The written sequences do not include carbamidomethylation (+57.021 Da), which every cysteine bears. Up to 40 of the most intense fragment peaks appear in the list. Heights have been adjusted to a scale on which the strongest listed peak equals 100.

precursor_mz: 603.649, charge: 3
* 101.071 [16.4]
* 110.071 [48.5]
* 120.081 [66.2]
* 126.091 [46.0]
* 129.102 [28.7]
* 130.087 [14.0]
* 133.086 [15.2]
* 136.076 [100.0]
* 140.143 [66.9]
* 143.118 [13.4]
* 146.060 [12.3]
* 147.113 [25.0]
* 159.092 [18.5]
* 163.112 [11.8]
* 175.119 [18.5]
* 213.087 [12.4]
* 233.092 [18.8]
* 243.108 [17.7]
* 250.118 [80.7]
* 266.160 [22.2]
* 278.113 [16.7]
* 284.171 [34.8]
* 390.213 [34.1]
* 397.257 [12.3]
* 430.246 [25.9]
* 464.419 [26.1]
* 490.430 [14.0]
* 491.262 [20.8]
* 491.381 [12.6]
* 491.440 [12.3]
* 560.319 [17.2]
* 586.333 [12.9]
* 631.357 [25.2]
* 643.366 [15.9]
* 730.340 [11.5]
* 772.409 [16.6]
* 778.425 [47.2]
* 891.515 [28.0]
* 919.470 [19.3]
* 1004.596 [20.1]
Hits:
1) NYDGLGGQLLFAYLHK: high
Calculated monoisotopic mass: 1807.9257 Da
Explained intensity: 58%
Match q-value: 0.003
Order not shown by the fragments: N1-Y2, D3-Q8
Fragment matches: 101.071 Q immonium; 110.071 H immonium; 120.081 F immonium; 129.102 y1-H2O+; 130.087 y1-NH3+; 136.076 Y immonium; 147.113 y1+; 243.108 internal-GGQ; 250.118 a2+; 266.160 y2-H2O+; 278.113 b2+; 284.171 y2+; 397.257 y3+; 560.319 y4+; 631.357 y5+; 778.425 y6+; 891.515 y7+; 1004.596 y8+

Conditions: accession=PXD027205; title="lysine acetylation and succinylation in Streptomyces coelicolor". Sample origin: Streptomyces coelicolor. Sample details: strain: M145; material: mycelium cells; medium: TSB with 50 mM glucose; time: log phase, 2 days. The protease here was trypsin. Acquisition: HCD on Q Exactive HF-X.